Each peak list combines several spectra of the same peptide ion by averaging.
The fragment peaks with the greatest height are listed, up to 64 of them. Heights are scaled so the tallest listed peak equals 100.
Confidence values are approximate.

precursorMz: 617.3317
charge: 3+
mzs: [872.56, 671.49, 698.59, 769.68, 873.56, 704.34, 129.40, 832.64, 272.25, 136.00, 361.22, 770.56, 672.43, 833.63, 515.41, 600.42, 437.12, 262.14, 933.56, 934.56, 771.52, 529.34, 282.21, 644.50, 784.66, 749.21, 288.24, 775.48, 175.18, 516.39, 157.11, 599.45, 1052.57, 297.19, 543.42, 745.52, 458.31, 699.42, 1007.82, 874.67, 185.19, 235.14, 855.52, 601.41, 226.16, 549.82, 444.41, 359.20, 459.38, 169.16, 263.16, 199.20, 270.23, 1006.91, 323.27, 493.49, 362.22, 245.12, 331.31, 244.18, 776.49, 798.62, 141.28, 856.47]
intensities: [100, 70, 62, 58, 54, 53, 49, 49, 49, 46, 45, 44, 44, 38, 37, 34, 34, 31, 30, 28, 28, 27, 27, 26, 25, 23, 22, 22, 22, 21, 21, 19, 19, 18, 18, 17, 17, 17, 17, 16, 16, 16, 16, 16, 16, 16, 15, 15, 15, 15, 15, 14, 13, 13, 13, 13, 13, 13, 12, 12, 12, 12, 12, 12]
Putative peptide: IAKPPQYGYSTEALVGR (prob. 99%)
PTMs: none | Share of listed intensity explained: 23% | Cleavages seen: 11 of 16
Fragment assignments: 769.68 (y14++), 704.34 (b13++), 832.64 (y8), 136.00 (immonium Y), 515.41 (y5), 644.50 (y6), 175.18 (y1), 1052.57 (y10), 745.52 (y7), 185.19 (b2), 855.52 (b8), 444.41 (y4), 331.31 (y3), 798.62 (b7)

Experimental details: Organism(s): Zea mays. The peptide ions were fragmented by HCD. MS2 resolution: low (0.5 m/z tolerance).